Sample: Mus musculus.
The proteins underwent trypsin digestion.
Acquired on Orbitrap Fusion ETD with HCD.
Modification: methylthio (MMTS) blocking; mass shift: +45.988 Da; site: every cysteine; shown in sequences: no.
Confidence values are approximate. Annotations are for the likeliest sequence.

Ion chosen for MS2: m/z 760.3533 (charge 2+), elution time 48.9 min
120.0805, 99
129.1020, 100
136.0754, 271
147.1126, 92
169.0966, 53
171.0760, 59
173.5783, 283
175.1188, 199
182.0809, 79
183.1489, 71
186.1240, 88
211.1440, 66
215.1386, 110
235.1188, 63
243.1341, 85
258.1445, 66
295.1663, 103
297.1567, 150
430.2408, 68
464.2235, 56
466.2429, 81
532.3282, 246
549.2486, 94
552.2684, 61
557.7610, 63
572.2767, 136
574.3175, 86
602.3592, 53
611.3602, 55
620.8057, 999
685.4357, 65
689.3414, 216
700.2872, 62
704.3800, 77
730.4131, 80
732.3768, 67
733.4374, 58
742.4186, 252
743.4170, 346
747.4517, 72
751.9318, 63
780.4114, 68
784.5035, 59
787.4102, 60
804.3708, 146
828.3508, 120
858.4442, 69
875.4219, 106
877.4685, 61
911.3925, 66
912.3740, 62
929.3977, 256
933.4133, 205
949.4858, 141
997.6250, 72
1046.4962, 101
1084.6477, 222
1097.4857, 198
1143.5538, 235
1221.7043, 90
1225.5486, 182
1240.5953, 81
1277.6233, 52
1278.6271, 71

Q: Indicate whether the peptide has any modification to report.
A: No modification to report.

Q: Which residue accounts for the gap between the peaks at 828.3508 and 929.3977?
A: The residue matching the gap of 101.0469 is threonine (T), residue mass 101.0477.

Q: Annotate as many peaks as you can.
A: y1 182.0809, y2 295.1663, b6 700.2872, b7 828.3508, b8 929.3977, b10 1097.4857, b10^2+ 549.2486, b11 1225.5486, b8-H2O 911.3925, b8-NH3 912.3740, Imm-Y 136.0754

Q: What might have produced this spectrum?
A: YGMNPHQTPAQLY, probable, 95%
Probably co-isolated: YDPPLEDGAMPSAR [z=2] - y1 175.1188, y4 430.2408, y7 689.3414, y8 804.3708, y9 933.4133, y10 1046.4962, y11 1143.5538